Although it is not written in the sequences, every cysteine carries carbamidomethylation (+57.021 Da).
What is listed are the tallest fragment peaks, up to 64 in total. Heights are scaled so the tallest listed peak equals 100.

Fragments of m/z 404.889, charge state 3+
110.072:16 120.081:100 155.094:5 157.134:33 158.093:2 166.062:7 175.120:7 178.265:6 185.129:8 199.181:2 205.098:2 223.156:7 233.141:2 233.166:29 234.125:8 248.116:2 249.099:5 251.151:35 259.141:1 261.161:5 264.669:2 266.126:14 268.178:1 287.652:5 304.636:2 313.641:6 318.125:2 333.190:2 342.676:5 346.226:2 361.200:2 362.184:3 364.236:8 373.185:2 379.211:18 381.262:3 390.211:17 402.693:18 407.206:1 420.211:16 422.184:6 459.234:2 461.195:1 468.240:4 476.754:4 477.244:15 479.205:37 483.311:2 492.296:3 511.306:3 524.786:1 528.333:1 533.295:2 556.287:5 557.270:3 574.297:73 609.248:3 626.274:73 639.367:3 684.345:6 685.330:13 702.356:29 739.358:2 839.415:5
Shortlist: {"FLLHQPSGGTR": "almost certain"}
Explained intensity: 65%
Cleavages seen: 9 of 10
Protein match: ATP-dependent Clp protease proteolytic subunit 3 (clpP3, Q2K5Q0)
Species: Rhizobium etli
Measured neutral mass: 1211.645 Da
Residues the ladder does not order: G9-T10
Assignments: 110.072 -> immonium H, 120.081 -> immonium F, 158.093 -> y1-17, 175.120 -> y1, 223.156 -> int. LH-28, 233.166 -> a2, 251.151 -> int. LH, 259.141 -> y2-17, 261.161 -> b2, 266.126 -> int. HQ, 287.652 -> y6^2+, 333.190 -> y3, 342.676 -> y7-18^2+, 364.236 -> int. LLH, 373.185 -> y4-17, 379.211 -> int. LHQ, 390.211 -> y4, 420.211 -> y8^2+, 459.234 -> y5-18, 468.240 -> y9-17^2+, 476.754 -> y9^2+, 477.244 -> y5, 483.311 -> a4, 492.296 -> int. LLHQ, 511.306 -> b4, 524.786 -> y10-17^2+, 533.295 -> y10^2+, 556.287 -> y6-18, 557.270 -> y6-17, 574.297 -> y6, 639.367 -> b5, 684.345 -> y7-18, 685.330 -> y7-17, 702.356 -> y7, 839.415 -> y8
Likely interfering peptide: ALFGSCR [z=2] - 185.129 -> b2, 422.184 -> y3, 479.205 -> y4, 626.274 -> y5, 739.358 -> y6

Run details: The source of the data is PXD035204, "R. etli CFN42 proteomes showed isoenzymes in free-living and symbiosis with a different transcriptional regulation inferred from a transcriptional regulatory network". The sample is from Rhizobium etli CFN 42. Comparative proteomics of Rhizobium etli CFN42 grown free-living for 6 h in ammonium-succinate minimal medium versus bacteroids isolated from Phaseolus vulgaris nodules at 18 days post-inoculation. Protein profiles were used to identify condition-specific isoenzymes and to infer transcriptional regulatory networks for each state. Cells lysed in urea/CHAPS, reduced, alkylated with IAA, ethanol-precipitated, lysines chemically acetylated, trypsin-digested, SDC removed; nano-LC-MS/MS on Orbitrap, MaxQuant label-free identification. Recorded for this sample: strain: CFN42; material: bacteroids from root nodules; setting: symbiosis with Phaseolus vulgaris; time: 18 days post-inoculation. Protein digestion was performed with trypsin. MS/MS on LTQ, fragmentation by HCD.